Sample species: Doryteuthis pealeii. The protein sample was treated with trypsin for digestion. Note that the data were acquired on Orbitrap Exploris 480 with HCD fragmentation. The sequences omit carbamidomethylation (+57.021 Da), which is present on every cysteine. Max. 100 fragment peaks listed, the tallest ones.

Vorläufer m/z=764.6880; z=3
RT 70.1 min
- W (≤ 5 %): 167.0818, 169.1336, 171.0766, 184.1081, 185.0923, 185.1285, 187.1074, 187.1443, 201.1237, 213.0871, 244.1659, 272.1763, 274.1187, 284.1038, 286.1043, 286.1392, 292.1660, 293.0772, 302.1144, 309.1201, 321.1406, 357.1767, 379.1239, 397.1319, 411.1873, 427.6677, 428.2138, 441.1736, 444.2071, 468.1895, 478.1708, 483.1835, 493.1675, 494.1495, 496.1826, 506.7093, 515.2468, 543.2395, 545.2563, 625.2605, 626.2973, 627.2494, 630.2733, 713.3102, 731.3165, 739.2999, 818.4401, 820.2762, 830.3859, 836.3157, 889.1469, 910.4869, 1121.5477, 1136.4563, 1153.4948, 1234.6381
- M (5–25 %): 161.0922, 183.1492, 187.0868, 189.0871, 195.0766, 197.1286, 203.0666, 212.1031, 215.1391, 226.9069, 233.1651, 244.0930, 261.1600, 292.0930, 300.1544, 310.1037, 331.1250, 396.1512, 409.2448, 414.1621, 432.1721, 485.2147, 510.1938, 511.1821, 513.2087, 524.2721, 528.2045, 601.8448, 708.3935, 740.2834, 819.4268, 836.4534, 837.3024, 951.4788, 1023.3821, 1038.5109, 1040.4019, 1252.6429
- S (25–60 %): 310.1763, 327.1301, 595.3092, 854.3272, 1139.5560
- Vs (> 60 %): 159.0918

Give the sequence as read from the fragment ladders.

The precursor appears at m/z 764.6880 with charge 3+; its neutral mass is 2291.042 Da.

y series from the C-terminal end, starting value H2O + H+ (19.018):
y2 310.1763: +291.1585 = maybe K + Y; order not shown
y3 409.2448: +99.0685 = V
y4 524.2721: +115.0273 = D
y5 595.3092: +71.0371 = A
y6 708.3935: +113.0843 = L/I
y7 836.4534: +128.0599 = Q
y8 951.4788: +115.0254 = D
y9 1038.5109: +87.0321 = S
y10 1139.5560: +101.0451 = T
y11 1252.6429: +113.0869 = L/I
From the end of the y ladder to the whole peptide (MH+): 1039.41 = an unread stretch

Take a proton (1.007) as the start and read the b series from the N-terminus:
b2 212.1031: +211.0958 = maybe N + P; order not shown
b3 327.1301: +115.0270 = D
b4 414.1621: +87.0320 = S
b5 528.2045: +114.0424 = N
b6 625.2605: +97.0560 = P
b7 739.2999: +114.0394 = N
b8 854.3272: +115.0273 = D
b9 1040.4019: +186.0747 = W
b10 1153.4948: +113.0929 = L/I

The steps fix [211.0958 Da]DSNPNDWLTSDQLADV[291.1585 Da], where a mass stands for residues that they leave open. L = Leu or Ile.

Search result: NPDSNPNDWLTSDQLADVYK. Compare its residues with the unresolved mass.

211.0958 Da is NP, whose residues add up to 211.096.
291.1585 Da is YK, whose residues add up to 291.158.
The peptide's calculated mass is 2291.034 Da.

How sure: 99%
Fragment ions:
159.09,imm(W)
161.09,TS-CO internal
171.08,TS-H2O internal
184.11,a(2)
185.09,PD-CO internal
185.13,LA internal
187.14,LT-CO internal
189.09,TS internal
195.08,b(2)-NH3
197.13,LT-H2O internal
203.07,DS internal
212.10,b(2)
213.09,PD internal
215.14,LT internal
244.09,DQ internal
274.12,DW-CO internal
286.14,ADV internal
292.17,y(2)-H2O
300.15,LAD internal
302.11,DW internal
309.12,b(3)-H2O
310.10,b(3)-NH3
310.18,y(2)
327.13,b(3)
331.13,SDQ internal
357.18,DQL internal
396.15,b(4)-H2O
397.13,b(4)-NH3
409.24,y(3)
414.16,b(4)
428.21,DQLA internal
432.17,TSDQ internal
441.17,NPND internal
444.21,SDQL internal
510.19,b(5)-H2O
511.18,b(5)-NH3
513.21,PNDW internal
524.27,y(4)
528.20,b(5)
595.31,y(5)
625.26,b(6)
626.30,PNDWL internal
708.39,y(6)
739.30,b(7)
818.44,y(7)-H2O
819.43,y(7)-NH3
836.32,b(8)-H2O
836.45,y(7)
837.30,b(8)-NH3
854.33,b(8)
951.48,y(8)
1023.38,b(9)-NH3
1038.51,y(9)
1040.40,b(9)
1121.55,y(10)-H2O
1136.46,b(10)-NH3
1139.56,y(10)
1153.49,b(10)
1234.64,y(11)-H2O
1252.64,y(11)